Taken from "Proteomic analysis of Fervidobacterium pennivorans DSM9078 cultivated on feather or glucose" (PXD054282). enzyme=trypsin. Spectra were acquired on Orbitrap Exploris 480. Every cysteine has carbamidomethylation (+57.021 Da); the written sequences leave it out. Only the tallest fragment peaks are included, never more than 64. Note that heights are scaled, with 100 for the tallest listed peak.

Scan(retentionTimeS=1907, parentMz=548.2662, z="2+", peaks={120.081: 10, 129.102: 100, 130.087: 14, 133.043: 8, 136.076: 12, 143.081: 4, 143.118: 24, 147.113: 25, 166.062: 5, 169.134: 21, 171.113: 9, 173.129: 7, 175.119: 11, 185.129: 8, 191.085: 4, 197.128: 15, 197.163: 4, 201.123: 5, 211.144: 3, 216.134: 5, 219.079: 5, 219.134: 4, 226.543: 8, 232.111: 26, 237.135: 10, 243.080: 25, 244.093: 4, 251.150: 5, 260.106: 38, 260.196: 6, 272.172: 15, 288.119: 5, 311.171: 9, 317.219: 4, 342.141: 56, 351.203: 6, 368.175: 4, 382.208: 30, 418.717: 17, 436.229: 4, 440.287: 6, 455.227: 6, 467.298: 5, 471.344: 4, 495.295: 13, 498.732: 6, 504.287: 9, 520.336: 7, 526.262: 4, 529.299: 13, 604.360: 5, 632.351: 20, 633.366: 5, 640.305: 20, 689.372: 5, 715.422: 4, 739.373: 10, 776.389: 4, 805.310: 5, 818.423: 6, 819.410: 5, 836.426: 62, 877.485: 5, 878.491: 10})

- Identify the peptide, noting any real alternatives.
  VCPVNAIHGE
Confidence: 0.99
Not ruled out: nothing close

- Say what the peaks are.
  836.426 = y8, 342.141 = y3, 260.106 = b2, 382.208 = internal PVNA, 232.111 = a2, 632.351 = internal PVNAIH, 640.305 = y6, 418.717 = y8(2+), 495.295 = internal PVNAI, 739.373 = y7, 311.171 = internal PVN, 133.043 = imm(C(cam)), 818.423 = y8-H2O, 455.227 = y4, 498.732 = y9(2+), 436.229 = internal NAIH, 526.262 = y5

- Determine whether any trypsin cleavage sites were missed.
  The peptide contains none.